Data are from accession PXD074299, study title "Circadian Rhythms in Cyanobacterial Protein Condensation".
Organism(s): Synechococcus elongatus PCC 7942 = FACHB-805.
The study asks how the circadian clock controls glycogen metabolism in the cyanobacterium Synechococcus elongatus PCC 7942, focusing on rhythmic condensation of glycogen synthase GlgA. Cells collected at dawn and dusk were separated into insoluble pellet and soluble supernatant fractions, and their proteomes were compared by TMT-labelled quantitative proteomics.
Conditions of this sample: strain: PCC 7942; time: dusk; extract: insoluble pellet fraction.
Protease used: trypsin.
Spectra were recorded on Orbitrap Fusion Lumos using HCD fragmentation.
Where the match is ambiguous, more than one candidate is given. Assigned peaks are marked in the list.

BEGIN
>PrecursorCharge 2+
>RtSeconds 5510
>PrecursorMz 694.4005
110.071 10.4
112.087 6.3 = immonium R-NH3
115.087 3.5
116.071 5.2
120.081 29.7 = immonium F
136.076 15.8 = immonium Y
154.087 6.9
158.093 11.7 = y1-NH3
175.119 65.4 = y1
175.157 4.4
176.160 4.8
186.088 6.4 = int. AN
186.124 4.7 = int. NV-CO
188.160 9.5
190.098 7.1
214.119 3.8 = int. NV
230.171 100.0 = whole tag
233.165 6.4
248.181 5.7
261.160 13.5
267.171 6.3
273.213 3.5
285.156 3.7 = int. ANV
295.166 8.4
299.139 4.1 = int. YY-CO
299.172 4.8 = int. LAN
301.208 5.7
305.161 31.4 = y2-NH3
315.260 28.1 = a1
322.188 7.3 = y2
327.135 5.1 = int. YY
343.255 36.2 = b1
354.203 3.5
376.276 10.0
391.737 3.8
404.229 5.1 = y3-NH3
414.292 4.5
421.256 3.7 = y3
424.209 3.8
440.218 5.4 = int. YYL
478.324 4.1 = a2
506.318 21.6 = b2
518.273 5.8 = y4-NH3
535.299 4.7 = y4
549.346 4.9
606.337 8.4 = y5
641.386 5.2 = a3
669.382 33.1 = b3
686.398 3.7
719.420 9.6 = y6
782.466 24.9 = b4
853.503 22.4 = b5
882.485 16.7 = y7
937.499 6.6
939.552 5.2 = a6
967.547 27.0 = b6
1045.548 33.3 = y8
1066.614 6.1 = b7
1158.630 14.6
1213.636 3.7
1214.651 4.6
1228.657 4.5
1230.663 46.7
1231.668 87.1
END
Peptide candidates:
* (+229.16)-LYYLANVFR (near certain, 99%)
Mods: a TMT 6/10/11-plex tag on the N-terminus; Intensity explained: 67%; Backbone bonds with an ion: 8 of 8; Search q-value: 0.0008; Precursor neutral mass: 1386.786 Da